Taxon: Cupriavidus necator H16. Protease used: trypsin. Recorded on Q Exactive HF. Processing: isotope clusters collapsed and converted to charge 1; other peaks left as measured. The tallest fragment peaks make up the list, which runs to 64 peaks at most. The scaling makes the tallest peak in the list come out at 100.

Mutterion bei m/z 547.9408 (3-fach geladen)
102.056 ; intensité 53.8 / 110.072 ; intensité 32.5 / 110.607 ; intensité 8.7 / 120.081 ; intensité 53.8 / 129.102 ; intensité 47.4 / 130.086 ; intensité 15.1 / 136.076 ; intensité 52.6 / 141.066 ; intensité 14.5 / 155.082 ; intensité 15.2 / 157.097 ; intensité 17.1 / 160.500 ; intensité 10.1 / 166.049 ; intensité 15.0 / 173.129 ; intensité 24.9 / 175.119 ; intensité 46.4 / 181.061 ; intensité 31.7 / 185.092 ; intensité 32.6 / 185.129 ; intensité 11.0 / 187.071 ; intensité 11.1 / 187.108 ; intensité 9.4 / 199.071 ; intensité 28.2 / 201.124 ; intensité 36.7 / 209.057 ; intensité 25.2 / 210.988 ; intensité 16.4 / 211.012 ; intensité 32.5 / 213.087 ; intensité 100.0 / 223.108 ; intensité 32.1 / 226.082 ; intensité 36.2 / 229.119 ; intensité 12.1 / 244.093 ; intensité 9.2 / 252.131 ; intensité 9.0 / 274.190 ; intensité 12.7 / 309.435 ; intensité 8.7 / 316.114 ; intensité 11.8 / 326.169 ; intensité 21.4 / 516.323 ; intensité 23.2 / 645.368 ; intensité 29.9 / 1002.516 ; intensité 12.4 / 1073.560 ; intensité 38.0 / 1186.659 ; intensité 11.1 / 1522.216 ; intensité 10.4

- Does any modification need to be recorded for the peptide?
  No.

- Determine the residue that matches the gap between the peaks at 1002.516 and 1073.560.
  Subtraction gives 71.044, which matches the residue mass of alanine (A) (71.037).

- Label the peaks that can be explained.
  175.119 = y1, 274.190 = y2, 516.323 = y4, 645.368 = y5, 1002.516 = y8, 1073.560 = y9, 1186.659 = y10, 244.093 = b2, 226.082 = b2-H2O, 102.056 = a1, 316.114 = internal ADE, 326.169 = internal PDI

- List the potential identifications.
  ENPDIADEIENKVR
Chance of being right: 0.99

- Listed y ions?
  y1, y2, y4, y5, y8, y9 and y10.

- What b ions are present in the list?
  b2.

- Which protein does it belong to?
  Protein RecA (recA, Q0KE78), residues 320 to 333.